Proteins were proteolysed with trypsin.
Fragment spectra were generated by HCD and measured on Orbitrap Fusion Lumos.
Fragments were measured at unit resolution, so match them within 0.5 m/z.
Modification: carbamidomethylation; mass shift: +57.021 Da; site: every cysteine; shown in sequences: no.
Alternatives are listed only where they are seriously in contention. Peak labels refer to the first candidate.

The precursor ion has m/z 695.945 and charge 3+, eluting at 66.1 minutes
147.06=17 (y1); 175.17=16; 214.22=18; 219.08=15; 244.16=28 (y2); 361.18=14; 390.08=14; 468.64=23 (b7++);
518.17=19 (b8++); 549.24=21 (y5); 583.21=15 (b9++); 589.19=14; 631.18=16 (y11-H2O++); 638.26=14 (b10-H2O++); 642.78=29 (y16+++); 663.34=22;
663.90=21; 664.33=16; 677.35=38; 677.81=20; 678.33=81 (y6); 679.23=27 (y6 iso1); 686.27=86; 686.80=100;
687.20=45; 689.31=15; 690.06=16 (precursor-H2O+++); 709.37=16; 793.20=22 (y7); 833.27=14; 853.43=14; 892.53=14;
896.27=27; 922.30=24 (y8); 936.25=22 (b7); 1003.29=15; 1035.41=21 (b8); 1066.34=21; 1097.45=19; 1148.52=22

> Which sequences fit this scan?
- CTFCHTEVEEDESAM[+15.9949]PK, 0.99

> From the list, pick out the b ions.
b7, b8 and b9.

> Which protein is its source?
General transcription factor IIE subunit 1 (Gtf2e1, Q9D0D5), residues 154 to 170.